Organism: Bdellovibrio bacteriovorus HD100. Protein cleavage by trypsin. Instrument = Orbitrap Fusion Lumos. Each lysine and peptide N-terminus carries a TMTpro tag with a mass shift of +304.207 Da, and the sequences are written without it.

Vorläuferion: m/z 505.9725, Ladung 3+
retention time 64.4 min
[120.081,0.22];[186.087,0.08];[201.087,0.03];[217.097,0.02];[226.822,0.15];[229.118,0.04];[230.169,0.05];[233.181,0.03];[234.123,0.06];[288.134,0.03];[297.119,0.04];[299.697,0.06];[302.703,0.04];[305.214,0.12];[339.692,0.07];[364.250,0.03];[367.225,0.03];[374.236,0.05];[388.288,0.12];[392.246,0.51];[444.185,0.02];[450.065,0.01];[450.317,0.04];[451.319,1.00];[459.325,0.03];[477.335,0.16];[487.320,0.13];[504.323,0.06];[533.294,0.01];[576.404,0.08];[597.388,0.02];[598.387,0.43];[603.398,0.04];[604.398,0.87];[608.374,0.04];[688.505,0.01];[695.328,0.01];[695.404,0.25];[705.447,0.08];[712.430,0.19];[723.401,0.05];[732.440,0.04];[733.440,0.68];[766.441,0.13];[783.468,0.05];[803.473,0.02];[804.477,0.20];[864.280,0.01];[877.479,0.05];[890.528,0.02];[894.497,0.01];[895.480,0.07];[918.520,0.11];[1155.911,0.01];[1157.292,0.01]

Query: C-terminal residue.
K, lysine.

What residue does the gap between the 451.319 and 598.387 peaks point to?
Gap of 147.068 observed, consistent with residue mass 147.068 for phenylalanine (F).

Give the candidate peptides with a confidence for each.
SIVEANFK (confidence 99%)

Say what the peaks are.
- y1, 451.32
- y2, 598.39
- y2(2+), 299.70
- y3, 712.43
- y4, 783.47
- b1, 392.25
- b3, 604.40
- b4, 733.44
- b5, 804.48
- b6, 918.52
- y3-17, 695.40
- y4-17, 766.44
- y5-18, 894.50
- y5-17, 895.48
- b2-18, 487.32
- a1, 364.25
- a2, 477.34
- a3, 576.40
- a4, 705.45
- a6, 890.53
- internal AN, 186.09
- internal EA, 201.09
- internal VE, 229.12
- imm. F, 120.08
- whole tag, 305.21

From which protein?
Small ribosomal subunit protein uS13 (rpsM, Q6MJ33), residues 58 to 65.

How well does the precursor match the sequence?
Expected m/z 505.9724; deviation +0.2 ppm.

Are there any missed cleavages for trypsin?
The peptide contains none.

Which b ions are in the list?
b1, b3, b4, b5 and b6.